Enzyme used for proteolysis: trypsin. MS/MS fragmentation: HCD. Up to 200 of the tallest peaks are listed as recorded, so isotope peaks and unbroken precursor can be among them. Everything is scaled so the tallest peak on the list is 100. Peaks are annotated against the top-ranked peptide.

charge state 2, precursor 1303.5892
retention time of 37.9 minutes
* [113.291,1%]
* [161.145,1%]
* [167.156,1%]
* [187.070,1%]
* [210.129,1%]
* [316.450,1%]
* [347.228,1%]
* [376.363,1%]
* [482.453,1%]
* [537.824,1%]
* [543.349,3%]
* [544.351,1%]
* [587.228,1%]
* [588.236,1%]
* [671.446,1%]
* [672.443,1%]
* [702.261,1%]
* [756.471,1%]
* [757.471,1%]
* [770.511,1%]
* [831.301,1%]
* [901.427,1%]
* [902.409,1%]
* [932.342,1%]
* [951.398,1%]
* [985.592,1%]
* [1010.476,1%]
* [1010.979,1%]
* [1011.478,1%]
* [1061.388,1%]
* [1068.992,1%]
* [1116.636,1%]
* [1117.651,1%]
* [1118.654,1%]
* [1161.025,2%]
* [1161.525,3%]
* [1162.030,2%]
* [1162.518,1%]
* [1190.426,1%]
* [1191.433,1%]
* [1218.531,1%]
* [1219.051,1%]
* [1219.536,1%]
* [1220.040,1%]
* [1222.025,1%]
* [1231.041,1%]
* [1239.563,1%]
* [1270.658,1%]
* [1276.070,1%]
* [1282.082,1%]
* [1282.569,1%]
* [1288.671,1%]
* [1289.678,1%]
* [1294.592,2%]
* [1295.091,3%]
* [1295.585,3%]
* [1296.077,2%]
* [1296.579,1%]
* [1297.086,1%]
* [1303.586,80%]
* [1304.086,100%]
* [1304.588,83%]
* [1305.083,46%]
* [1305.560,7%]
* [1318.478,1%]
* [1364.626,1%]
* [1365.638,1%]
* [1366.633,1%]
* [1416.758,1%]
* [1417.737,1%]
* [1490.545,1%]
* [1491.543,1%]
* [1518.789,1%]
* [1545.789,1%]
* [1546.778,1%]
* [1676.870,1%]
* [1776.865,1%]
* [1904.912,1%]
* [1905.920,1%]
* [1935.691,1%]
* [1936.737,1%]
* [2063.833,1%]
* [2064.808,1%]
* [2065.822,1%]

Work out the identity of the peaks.
y3 347.228; y5 543.349; y6 671.446; y7 770.511; y9 985.592; y10 1116.636; y12 1288.671; y14 1416.758; y15 1545.789; y18 1904.912; y19++ 1010.476; y22++ 1161.025; y23++ 1218.531; b6 587.228; b7 702.261; b8 831.301; b9 932.342; b10 1061.388; b11 1190.426; b13 1318.478; b15 1490.545; b20 2063.833; y12-H2O 1270.658; b24-NH3++ 1222.025; precursor-H2O++ 1294.592; precursor++ 1303.586; GE internal 187.070; y5 iso1 544.351; b6 iso1 588.236; y19++ iso1 1010.979; y19++ iso2 1011.478; y22++ iso1 1161.525; y22++ iso2 1162.030; b11 iso1 1191.433; y12 iso1 1289.678; precursor-H2O++ iso1 1295.091; precursor-H2O++ iso2 1295.585; precursor-H2O++ iso3 1296.077; precursor++ iso1 1304.086; precursor++ iso2 1304.588; precursor++ iso3 1305.083; b15 iso1 1491.543; y18 iso1 1905.920

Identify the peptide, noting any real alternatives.
IGDGEDDETEEGAGDMSQVKPVLSK (very strong)

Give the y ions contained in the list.
y3, y5, y6, y7, y9, y10, y12, y14, y15, y18, y19, y22 and y23.